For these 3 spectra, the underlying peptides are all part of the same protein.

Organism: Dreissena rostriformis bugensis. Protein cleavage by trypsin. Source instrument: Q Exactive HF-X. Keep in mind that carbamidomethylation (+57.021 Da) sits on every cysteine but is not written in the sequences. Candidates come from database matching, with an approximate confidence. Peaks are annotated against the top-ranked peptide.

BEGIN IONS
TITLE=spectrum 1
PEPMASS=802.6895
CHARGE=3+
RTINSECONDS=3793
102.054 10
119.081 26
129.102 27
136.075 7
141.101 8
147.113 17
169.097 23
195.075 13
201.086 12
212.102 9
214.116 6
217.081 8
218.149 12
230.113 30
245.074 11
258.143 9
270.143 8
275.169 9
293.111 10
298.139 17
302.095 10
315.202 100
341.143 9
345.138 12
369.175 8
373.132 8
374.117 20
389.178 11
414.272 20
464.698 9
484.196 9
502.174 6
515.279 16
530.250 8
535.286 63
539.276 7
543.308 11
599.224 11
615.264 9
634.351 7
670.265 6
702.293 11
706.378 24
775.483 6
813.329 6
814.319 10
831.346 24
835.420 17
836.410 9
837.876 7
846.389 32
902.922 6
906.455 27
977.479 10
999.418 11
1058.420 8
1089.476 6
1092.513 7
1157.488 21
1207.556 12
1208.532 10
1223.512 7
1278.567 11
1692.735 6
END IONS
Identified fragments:
  102.05 imm. E
  129.10 y1-H2O
  136.08 imm. Y
  141.10 int(PA-CO)
  147.11 y1
  169.10 int(PA)
  201.09 int(AE)
  217.08 b2
  218.15 y2
  230.11 b4^2
  245.07 int(DE)
  293.11 int(EY)
  298.14 int(EPA)
  302.10 int(GDE)
  315.20 y3
  369.18 int(PAEA)
  373.13 int(AGDE)
  414.27 y4
  464.70 b9^2
  530.25 b5
  543.31 y5
  702.29 b7
  706.38 y6
  813.33 b8-H2O
  814.32 b8-NH3
  831.35 b8
  835.42 y7
  906.46 y8
  977.48 y9
  999.42 b10
  1092.51 y10
  1207.56 y11
  1278.57 y12
Best match: TDKNAGDEPAEADDAAEYEVPAK (very high, 99%)

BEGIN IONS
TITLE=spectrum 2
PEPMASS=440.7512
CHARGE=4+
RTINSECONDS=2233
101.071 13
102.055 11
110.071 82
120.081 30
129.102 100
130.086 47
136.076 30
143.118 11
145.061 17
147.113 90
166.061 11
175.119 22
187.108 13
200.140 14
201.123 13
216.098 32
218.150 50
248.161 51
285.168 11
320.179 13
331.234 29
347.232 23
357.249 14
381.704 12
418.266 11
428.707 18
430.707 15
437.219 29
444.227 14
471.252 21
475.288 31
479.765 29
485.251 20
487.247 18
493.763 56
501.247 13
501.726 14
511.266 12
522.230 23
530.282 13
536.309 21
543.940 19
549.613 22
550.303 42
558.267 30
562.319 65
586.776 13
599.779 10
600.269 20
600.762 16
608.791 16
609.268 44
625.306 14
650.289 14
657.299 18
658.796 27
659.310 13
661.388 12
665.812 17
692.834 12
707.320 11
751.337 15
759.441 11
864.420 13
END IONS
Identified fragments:
  101.07 imm. Q
  110.07 imm. H
  129.10 y1-H2O
  130.09 y1-NH3
  147.11 y1
  187.11 a2
  201.12 y4-NH3^2
  216.10 int(SGA)
  248.16 y2
  347.23 y3
  418.27 y4
  428.71 b7-NH3^2
  437.22 b7^2
  475.29 y5
  485.25 b8-NH3^2
  493.76 b8^2
  550.30 b9^2
  562.32 y6
  661.39 y7
Best match: VDKHHQQLLVSGAVTK (very high, 99%)

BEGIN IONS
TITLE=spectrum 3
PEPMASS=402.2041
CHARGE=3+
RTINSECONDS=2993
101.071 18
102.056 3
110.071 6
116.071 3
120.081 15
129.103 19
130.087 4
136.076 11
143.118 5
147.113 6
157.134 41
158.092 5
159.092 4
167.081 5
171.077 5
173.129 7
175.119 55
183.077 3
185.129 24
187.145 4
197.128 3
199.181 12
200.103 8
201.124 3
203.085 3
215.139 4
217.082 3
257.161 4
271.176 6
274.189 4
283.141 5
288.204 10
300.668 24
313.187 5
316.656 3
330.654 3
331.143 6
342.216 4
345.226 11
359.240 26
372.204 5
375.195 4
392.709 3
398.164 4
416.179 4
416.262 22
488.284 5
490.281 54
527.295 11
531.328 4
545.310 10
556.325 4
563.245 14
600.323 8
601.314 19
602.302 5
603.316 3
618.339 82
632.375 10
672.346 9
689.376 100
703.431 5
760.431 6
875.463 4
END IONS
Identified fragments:
  102.06 imm. E
  120.08 imm. F
  158.09 y1-NH3
  175.12 y1
  257.16 y2-NH3
  274.19 y2
  283.14 b3-H2O
  330.65 b6^2
  345.23 y3
  398.16 b4-H2O
  416.18 b4
  416.26 y4
  527.30 y5-H2O
  545.31 y5
  563.25 b5
Best match: GDKDFPEAAVR (very high, 99%)

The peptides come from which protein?
Death-associated protein 1 (DPMN_184029, A0A9D4I457, Dreissena polymorpha).

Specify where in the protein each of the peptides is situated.
TDKNAGDEPAEADDAAEYEVPAK (31-53), VDKHHQQLLVSGAVTK (54-69), GDKDFPEAAVR (70-80).

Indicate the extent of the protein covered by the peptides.
covered=50; length=110 residues; coverage=45%